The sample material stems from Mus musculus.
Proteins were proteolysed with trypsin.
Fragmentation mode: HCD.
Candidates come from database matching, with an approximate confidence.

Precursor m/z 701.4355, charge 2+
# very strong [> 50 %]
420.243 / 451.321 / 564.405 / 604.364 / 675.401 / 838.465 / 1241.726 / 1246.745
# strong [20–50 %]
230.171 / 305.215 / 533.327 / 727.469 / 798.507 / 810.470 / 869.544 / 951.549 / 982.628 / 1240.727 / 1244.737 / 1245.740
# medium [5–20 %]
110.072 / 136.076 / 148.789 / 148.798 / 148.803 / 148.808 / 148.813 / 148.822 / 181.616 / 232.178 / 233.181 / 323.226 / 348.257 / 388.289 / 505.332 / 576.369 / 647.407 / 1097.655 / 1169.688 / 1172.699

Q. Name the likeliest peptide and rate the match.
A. (+304.21)-DIAAYIK(+304.21)
P(correct): 99%
Other candidates: none in contention

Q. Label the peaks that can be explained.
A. 451.32 y(1) | 564.41 y(2) | 727.47 y(3) | 798.51 y(4) | 869.54 y(5) | 982.63 y(6) | 420.24 b(1) | 533.33 b(2) | 604.36 b(3) | 675.40 b(4) | 838.47 b(5) | 951.55 b(6) | 505.33 a(2) | 576.37 a(3) | 647.41 a(4) | 810.47 a(5) | 136.08 imm Y | 305.22 tag ion

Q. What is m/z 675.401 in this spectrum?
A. m/z 675.401 represents b(4), namely the first 4 residues (DIAA), charge 1+.